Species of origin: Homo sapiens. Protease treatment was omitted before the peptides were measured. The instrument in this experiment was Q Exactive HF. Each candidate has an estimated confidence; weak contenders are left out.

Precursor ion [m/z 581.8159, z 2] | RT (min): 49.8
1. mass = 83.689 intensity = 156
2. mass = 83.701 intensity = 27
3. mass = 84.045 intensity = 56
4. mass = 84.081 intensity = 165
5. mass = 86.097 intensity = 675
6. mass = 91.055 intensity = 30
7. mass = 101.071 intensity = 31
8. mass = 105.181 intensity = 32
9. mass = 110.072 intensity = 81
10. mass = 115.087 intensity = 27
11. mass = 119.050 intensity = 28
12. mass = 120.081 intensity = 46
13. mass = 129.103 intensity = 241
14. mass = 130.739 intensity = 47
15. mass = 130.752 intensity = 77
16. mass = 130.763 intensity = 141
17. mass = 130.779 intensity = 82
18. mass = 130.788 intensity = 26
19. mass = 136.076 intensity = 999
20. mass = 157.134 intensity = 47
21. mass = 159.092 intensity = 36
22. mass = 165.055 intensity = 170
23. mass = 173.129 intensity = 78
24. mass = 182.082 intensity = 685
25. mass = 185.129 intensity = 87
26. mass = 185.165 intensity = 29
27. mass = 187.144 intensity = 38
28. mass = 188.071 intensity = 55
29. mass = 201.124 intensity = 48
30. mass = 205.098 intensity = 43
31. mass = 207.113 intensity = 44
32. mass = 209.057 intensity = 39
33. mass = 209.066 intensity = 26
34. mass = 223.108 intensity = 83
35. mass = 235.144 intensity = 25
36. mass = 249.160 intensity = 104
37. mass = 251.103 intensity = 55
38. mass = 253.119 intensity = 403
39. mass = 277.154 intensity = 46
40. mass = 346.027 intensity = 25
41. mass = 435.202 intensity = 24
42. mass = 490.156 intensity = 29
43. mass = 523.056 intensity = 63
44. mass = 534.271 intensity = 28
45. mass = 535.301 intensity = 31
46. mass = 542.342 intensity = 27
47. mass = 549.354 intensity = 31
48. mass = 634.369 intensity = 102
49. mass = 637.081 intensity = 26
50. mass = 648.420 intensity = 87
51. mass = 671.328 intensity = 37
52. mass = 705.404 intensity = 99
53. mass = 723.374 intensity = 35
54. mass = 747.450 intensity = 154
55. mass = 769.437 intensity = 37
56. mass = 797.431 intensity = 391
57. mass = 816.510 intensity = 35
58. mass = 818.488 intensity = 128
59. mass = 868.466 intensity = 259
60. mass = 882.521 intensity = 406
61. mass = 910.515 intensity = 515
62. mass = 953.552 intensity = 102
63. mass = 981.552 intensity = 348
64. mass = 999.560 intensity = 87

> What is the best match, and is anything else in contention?
YSKRVYIAY
ID confidence: 0.99
Also possible: none

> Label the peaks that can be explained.
- imm(Y), 136.076
- y1, 182.082
- imm(L/I), 86.097
- b7, 910.515
- a7, 882.521
- y2, 253.119
- b6, 797.431
- b8, 981.552
- imm(K-NH3), 84.081
- int. YI-CO, 249.160
- b5, 634.369
- a8, 953.552
- y8, 999.560
- int. IA, 185.129
- a2, 223.108
- b2, 251.103
- int. IA-CO, 157.134
- int. YI, 277.154
- a6, 769.437
- b4, 535.301

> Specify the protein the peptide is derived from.
Dolichyl-diphosphooligosaccharide--protein glycosyltransferase subunit STT3B (STT3B, Q8TCJ2), residues 286 to 294.

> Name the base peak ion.
At m/z 136.076 the ion is imm(Y), which denotes the immonium ion of tyrosine.

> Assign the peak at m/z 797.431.
m/z 797.431 corresponds to b6, i.e. the first 6 residues (YSKRVY), charge 1+.

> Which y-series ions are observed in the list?
y1, y2 and y8.